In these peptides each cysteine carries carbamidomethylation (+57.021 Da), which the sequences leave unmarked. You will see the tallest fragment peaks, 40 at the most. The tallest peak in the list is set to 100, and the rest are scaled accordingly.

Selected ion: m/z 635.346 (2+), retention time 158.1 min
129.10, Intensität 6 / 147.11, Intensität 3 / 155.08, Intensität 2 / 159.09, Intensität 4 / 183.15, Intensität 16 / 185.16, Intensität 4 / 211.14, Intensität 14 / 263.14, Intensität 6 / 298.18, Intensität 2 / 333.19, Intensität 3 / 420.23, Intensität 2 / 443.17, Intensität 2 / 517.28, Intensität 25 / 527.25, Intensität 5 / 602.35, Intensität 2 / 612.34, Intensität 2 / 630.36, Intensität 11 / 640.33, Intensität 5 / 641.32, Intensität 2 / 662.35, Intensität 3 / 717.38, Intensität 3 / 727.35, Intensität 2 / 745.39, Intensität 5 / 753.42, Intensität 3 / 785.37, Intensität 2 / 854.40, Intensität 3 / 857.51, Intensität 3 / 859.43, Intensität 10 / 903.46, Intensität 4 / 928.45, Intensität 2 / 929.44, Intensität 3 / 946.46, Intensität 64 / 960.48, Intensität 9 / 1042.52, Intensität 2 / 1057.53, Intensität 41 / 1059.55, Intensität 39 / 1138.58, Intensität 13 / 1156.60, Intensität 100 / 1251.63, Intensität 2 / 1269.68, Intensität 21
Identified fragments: 147.11 -> y1; 333.19 -> y2; 420.23 -> y3; 517.28 -> y4; 630.36 -> y5; 745.39 -> y6; 859.43 -> y7; 946.46 -> y8; 1059.55 -> y9; 1156.60 -> y10; 211.14 -> b2; 640.33 -> b6; 753.42 -> b7; 129.10 -> y1-H2O; 928.45 -> y8-H2O; 929.44 -> y8-NH3; 1042.52 -> y9-NH3; 1138.58 -> y10-H2O; 183.15 -> a2; 1269.68 -> precursor; 298.18 -> int. PLS; 527.25 -> int. PLSND; 159.09 -> Imm-W
Sequences that fit:
1) IPLSNDLPSWK (0.99)
Modified residues: none
Calculated monoisotopic mass: 1268.6765 Da
Matched intensity: 80%
Bonds covered: 10 of 10
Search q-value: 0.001
Observed mass: 1268.677 Da

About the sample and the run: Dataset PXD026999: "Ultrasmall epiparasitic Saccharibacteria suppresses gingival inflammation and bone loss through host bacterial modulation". Source species: Schaalia odontolytica. The sample: material: cell wall; medium: brain heart infusion (BHI) broth; time: 24 h growth; extract: mutanolysin-released cell wall proteins. Protein cleavage by trypsin. The instrument was Orbitrap Fusion.